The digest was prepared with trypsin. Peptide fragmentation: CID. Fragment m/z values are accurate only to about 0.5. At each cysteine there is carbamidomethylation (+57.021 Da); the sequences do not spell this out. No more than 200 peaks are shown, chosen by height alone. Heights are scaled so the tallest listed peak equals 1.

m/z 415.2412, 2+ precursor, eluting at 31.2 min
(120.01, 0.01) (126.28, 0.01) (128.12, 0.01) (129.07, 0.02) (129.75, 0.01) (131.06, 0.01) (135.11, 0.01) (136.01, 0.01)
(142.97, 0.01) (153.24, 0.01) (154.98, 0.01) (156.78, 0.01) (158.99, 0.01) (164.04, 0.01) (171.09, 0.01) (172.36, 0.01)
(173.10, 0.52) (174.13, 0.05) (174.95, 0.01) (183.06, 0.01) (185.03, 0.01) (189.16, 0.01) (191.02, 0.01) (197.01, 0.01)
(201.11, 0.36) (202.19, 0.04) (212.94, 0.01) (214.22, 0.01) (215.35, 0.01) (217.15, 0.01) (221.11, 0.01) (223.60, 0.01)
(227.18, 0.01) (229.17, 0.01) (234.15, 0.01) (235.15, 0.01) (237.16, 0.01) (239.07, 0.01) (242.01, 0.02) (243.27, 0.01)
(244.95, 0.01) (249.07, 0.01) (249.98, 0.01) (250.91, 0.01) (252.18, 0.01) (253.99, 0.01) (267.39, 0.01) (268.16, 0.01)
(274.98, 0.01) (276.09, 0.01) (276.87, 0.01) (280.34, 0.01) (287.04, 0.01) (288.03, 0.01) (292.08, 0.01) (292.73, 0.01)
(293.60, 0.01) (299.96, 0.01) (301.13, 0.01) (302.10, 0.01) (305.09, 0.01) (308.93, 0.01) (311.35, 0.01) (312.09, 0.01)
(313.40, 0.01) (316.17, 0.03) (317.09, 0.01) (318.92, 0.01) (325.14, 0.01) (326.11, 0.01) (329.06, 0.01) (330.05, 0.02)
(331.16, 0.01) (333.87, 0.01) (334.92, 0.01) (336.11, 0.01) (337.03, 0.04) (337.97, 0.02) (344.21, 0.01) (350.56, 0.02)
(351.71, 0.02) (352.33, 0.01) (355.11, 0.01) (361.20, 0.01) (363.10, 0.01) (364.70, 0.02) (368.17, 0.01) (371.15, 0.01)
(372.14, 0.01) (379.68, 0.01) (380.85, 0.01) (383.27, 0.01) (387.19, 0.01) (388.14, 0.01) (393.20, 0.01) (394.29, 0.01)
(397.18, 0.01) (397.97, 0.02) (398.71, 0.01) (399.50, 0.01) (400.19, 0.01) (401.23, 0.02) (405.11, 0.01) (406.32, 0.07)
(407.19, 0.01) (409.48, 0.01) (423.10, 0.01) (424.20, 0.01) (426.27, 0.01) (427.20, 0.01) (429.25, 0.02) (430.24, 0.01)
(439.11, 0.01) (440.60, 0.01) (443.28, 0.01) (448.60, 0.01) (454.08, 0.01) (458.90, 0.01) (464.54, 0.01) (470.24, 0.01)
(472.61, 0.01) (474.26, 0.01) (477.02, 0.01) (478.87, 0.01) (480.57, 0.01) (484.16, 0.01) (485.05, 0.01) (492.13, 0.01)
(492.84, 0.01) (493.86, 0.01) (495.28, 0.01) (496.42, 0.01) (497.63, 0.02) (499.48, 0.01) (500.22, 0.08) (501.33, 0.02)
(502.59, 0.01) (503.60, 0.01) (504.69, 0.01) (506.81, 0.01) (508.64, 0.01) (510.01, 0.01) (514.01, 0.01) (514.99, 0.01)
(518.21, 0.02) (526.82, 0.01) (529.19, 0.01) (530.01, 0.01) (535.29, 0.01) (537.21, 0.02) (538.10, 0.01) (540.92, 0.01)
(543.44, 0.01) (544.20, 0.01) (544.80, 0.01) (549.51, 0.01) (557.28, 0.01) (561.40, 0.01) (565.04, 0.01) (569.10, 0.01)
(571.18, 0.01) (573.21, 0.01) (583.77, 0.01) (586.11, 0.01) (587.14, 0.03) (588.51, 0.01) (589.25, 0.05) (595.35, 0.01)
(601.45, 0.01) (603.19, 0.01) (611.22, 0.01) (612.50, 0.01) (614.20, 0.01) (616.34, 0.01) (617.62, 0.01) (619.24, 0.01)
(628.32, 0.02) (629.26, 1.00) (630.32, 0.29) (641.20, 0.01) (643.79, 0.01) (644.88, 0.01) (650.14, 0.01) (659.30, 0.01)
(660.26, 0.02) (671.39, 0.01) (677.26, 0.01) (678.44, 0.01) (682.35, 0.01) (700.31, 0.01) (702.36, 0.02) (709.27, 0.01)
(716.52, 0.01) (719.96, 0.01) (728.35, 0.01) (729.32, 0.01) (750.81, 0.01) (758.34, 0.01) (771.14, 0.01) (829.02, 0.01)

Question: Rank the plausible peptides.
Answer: TVEALYK(+6.02) [0.98]

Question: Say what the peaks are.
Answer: 173.10 is a2; 201.11 is b2; 316.17 is y2; 330.05 is b3; 401.23 is b4; 406.32 is parent-H2O++; 500.22 is y4; 501.33 is y4 isotope; 629.26 is y5; 630.32 is y5 isotope

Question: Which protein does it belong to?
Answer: Solute carrier family 25 member 3 (Slc25a3, Q8VEM8), residues 236 to 242.